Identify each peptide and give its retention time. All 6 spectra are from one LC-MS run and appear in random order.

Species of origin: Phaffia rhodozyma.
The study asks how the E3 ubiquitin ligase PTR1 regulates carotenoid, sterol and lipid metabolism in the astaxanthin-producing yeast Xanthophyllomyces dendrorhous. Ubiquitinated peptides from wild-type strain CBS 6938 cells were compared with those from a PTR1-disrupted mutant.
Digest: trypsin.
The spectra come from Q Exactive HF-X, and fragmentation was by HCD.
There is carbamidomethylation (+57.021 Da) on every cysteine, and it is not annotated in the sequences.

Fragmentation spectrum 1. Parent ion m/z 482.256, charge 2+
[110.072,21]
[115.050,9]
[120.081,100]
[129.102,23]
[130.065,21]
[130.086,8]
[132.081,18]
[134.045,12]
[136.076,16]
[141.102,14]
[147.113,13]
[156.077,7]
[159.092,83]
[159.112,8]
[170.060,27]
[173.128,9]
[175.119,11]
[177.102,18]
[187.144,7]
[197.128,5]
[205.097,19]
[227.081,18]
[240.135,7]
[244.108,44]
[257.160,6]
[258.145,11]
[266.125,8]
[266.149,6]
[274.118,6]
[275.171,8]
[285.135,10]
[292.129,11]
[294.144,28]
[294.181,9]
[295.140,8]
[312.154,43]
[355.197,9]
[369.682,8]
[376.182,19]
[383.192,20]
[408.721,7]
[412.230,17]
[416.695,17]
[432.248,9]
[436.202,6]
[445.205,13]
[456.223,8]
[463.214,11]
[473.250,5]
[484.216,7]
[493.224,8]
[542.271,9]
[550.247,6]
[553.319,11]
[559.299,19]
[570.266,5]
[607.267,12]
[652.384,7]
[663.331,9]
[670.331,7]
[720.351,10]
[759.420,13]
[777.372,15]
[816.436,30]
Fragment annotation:
ion	m/z
immonium H	110.072
immonium F	120.081
y1-H2O	129.102
y1-NH3	130.086
y1	147.113
a2	177.102
b2	205.097
y2-H2O	257.160
y2-NH3	258.145
b3-H2O	274.118
y2	275.171
b3	292.129
y7 2+	408.721
y3	412.230
prec-H2O 2+	473.250
y4-NH3	542.271
y4	559.299
y6	759.420
y7	816.436
Best match: FGSLFHQK
Probability correct: 0.99
Elution time: 40.0 minutes

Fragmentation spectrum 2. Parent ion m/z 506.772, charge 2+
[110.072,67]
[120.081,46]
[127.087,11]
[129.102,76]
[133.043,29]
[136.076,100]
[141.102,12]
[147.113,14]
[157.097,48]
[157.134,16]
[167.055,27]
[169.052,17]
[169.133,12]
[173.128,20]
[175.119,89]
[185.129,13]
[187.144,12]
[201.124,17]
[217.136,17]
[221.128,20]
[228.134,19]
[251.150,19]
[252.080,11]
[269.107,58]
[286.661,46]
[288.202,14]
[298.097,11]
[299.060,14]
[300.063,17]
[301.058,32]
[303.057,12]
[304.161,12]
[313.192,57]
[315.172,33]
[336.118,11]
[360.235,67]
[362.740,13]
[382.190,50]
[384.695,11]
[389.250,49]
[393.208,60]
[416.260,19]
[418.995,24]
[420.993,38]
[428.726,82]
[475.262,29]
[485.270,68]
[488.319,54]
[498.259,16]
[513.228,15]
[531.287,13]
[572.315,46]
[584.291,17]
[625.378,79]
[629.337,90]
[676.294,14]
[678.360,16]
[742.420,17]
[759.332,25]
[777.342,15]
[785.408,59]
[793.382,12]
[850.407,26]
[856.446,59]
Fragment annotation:
ion	m/z
immonium H	110.072
a1	129.102
immonium C(cam)	133.043
b1	157.097
y1	175.119
b2	228.134
y2	288.202
y5 2+	313.192
y6-NH3 2+	384.695
y3	389.250
y6 2+	393.208
y7 2+	428.726
y4	488.319
prec-NH3 2+	498.259
y5	625.378
y6	785.408
y7	856.446
Best match: (carb)-IACHVTIR
Probability correct: 0.90
Elution time: 55.1 minutes

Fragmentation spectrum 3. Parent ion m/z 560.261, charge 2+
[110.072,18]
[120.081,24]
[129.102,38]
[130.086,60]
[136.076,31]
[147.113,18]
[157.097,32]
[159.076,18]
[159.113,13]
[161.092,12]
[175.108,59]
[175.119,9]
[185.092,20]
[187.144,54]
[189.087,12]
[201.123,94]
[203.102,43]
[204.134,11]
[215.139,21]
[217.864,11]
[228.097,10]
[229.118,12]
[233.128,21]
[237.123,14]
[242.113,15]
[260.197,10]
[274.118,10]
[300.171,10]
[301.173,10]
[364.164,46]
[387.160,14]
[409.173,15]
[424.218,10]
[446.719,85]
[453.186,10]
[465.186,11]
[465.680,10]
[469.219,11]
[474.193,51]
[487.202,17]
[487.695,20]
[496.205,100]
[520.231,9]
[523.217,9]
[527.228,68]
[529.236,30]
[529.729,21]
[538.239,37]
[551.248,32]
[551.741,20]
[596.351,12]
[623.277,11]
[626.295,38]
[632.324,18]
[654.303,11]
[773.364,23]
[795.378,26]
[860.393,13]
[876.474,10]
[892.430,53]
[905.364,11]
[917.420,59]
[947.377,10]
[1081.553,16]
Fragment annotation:
ion	m/z
immonium F	120.081
y1-H2O	129.102
y1-NH3	130.086
immonium Y	136.076
y1	147.113
a2	175.108
b2-H2O	185.092
b2	203.102
y2	204.134
b3-H2O	242.113
y3	364.164
y4	527.228
prec-NH3 2+	551.741
y5	626.295
y6	773.364
y7	860.393
y8	917.420
Best match: TTGSFVYCGK
Probability correct: 0.99
Elution time: 37.3 minutes

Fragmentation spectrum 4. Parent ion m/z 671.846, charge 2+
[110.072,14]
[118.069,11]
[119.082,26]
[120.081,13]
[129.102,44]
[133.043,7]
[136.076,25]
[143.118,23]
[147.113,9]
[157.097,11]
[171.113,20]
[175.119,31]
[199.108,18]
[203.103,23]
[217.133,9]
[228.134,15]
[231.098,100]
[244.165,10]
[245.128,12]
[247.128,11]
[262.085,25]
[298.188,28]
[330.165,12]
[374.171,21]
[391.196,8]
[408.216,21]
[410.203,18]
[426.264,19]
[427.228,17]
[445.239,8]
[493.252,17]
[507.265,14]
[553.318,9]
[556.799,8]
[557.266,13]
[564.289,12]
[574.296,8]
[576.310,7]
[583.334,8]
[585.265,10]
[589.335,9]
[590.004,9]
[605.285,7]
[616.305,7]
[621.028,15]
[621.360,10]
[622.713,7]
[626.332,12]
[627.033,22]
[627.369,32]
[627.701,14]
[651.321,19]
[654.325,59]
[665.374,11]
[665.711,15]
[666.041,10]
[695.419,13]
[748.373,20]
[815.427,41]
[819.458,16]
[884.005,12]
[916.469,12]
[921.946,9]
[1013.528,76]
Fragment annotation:
ion	m/z
y1	175.119
a2	203.103
b2	231.098
b3	330.165
y7 2+	408.216
y9 2+	507.265
y10 2+	556.799
y5	605.285
y7	815.427
y8	916.469
y9	1013.528
Best match: TEVPTPLTAEER
Probability correct: 0.99
Elution time: 54.3 minutes

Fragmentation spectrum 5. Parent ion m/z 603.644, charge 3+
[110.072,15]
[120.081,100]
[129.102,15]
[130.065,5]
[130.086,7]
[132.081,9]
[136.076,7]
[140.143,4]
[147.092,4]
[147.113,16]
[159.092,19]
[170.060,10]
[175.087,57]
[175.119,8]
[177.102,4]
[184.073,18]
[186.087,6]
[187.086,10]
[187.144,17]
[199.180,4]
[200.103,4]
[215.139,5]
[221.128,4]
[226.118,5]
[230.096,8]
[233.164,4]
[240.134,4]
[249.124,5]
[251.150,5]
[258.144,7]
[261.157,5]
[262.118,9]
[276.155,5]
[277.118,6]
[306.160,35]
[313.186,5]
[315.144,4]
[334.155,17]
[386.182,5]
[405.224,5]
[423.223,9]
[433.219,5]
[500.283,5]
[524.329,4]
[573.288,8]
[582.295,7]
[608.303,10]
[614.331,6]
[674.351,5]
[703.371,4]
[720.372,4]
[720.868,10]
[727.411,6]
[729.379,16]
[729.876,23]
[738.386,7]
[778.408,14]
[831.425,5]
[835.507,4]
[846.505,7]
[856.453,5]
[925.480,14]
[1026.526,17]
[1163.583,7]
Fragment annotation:
ion	m/z
immonium H	110.072
immonium F	120.081
y1-H2O	129.102
y1-NH3	130.086
y1	147.113
immonium W	159.092
internal GQ	186.087
internal QA	200.103
internal TF-CO	221.128
internal TF	249.124
internal LH	251.150
y2-H2O	258.144
y2	276.155
internal FE	277.118
a2	306.160
internal QAL	313.186
internal WQ	315.144
b2	334.155
internal WQA	386.182
y3	423.223
y10-H2O 2+	573.288
y10 2+	582.295
y5	608.303
y12 2+	674.351
y6-H2O	703.371
y13-H2O 2+	729.379
y13-NH3 2+	729.876
y13 2+	738.386
y7	778.408
y14 2+	831.425
y8	925.480
y9	1026.526
y10	1163.583
Best match: FWQALHTFGLGQFEK
Probability correct: 0.99
Elution time: 86.6 minutes

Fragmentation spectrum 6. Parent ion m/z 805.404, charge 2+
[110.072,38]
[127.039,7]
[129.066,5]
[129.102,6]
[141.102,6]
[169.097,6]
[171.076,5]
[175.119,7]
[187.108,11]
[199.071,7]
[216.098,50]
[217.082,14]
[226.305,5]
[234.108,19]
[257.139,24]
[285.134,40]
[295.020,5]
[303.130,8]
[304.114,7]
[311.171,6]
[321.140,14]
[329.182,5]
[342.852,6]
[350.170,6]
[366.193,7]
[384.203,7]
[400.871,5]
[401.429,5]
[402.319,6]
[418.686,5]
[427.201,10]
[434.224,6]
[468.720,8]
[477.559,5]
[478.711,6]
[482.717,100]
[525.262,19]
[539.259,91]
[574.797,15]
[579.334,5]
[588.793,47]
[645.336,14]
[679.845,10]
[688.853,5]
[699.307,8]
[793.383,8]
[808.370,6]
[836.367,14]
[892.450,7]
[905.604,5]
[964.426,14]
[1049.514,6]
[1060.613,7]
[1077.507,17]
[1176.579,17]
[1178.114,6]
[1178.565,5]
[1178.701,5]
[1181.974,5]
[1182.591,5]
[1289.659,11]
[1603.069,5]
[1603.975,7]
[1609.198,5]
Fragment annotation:
ion	m/z
immonium H	110.072
y2-H2O	216.098
y2-NH3	217.082
y2	234.108
a2	257.139
b2	285.134
y3-H2O	303.130
y3-NH3	304.114
internal LSQ-H2O	311.171
y3	321.140
internal LSQ	329.182
b3-H2O	366.193
b3	384.203
b7 2+	418.686
y4	434.224
b8 2+	482.717
b9 2+	539.259
b10 2+	588.793
b11 2+	645.336
b12-H2O 2+	679.845
b12 2+	688.853
b6	699.307
a7	808.370
b7	836.367
b8	964.426
a9	1049.514
b9	1077.507
b10	1176.579
b11	1289.659
Best match: HFVEEGHQIVLSQS
Probability correct: 0.99
Elution time: 51.6 minutes